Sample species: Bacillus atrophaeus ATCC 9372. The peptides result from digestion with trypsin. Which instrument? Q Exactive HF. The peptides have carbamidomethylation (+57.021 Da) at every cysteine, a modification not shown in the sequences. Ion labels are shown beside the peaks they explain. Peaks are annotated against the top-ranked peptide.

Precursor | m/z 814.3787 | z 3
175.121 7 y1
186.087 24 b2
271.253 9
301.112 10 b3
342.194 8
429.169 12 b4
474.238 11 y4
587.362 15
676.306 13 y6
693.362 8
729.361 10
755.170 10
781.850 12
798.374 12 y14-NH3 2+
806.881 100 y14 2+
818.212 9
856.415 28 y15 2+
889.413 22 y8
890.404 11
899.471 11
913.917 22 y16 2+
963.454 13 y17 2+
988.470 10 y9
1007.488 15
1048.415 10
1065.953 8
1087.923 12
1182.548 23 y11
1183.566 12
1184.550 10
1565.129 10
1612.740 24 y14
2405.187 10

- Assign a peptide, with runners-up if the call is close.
  NADQSVDVPFWGHVNVSDQNGR
Reliability: 99%

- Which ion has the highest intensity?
  Peak m/z 806.881 -> y14 2+: the last 14 residues (PFWGHVNVSDQNGR), charge 2+.

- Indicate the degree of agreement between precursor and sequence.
  Theoretical m/z = 814.3791, thus error = -0.5 ppm.

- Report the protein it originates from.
  Alpha-1,4 glucan phosphorylase (BATR1942_13275, A0ABM5M046), residues 174 to 195.

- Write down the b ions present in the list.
  b2, b3 and b4.